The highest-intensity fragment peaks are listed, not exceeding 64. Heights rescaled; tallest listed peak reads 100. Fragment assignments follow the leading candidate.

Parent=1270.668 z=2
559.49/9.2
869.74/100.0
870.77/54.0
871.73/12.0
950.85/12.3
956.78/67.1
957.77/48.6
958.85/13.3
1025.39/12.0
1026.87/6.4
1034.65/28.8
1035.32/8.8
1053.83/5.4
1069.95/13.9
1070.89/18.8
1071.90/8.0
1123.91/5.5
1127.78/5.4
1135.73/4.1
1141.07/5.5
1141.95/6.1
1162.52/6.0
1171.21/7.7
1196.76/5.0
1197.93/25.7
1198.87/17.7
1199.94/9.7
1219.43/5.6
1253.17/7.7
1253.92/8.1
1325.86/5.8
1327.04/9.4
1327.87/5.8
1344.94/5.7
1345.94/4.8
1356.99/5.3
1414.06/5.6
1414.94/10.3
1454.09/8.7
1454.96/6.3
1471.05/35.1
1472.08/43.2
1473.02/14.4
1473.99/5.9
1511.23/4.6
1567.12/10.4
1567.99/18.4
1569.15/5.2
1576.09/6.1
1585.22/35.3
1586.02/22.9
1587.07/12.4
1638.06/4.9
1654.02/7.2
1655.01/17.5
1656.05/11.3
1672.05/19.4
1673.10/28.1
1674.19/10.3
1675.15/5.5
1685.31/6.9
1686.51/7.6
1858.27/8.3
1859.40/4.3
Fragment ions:
y5	559.49
y9	869.74
y10 +S	956.78
y11 +L	1069.95
y12 +A	1141.07
y13 +G	1197.93
y14 +E	1327.04
y15 +S	1414.06
y16 +G	1471.05
y18 +TL	1685.31
b10	1070.89
b11 +G	1127.78
b15	1472.08
b16 +L	1585.22
b17 +S	1672.05
y12-NH3	1123.91
b12-H2O	1196.76
b13-H2O	1325.86
b17-H2O	1654.02
y17-NH3 or b16-H2O	1567.12
y9 isotope	870.77
b10 isotope	1071.90
y13 isotope	1198.87
y14 isotope	1327.87
b15 isotope	1473.02
b16 isotope	1586.02
y18 isotope	1686.51
Candidate sequences:
1. [+57.0215]-VTASDPLDTLGSEGALSPGGVASLLR - doubtful, 30%

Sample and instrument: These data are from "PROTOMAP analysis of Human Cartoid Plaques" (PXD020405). Taxonomy: Homo sapiens. Experimental condition: material: carotid atherosclerotic plaque tissue; clinical group: carotid atherosclerosis; method: SDS-PAGE in-gel tryptic digest, label-free LC-MS/MS; fraction: gel band 1. Protease: trypsin. Which fragmentation method? CID. Low-resolution MS/MS; allow 0.5 m/z on fragment masses.